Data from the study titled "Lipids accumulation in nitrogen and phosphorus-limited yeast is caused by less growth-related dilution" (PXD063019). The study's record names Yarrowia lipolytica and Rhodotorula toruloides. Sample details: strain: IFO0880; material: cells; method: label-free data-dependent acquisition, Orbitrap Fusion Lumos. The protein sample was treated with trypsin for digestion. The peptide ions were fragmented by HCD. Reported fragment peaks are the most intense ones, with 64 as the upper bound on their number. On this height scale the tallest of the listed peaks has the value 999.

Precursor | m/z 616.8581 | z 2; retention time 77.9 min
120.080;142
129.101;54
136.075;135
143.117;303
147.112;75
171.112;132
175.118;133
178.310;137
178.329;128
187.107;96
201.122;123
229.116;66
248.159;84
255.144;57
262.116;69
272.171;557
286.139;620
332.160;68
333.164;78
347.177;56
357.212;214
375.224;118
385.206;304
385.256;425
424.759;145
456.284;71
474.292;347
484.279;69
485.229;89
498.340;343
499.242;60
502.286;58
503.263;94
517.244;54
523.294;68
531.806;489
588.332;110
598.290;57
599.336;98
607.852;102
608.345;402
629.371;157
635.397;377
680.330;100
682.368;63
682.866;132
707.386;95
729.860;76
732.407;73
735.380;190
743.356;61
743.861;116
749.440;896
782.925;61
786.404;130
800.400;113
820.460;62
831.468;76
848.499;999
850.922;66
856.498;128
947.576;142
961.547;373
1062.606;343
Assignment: GLDVVNHILPR
ID confidence: almost certain, 99%
Mods: none
Elemental formula: C55H93N17O15
Calculated monoisotopic mass: 1231.7037 Da
Mass error: -1.7 ppm
Share of listed intensity explained: 65%
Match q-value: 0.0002
Measured neutral mass: 1231.702 Da
Specificity: one end was not made by the enzyme
Explained peaks: {"y1": 175.12, "y2": 272.17, "y3": 385.26, "y4": 498.34, "y5": 635.40, "y6": 749.44, "y6(2+)": 375.22, "y7(2+)": 424.76, "y8": 947.58, "y8(2+)": 474.29, "y9": 1062.61, "y9(2+)": 531.81, "b2": 171.11, "b3": 286.14, "b4": 385.21, "b5": 484.28, "b7": 735.38, "b9": 961.55, "y2-NH3": 255.14, "y6-NH3": 732.41, "y9-NH3(2+)": 523.29, "a2": 143.12, "a4": 357.21, "a5": 456.28, "a7": 707.39, "p-H2O(2+)": 607.85, "p-NH3(2+)": 608.35, "internal LD-CO": 201.12, "internal LD": 229.12}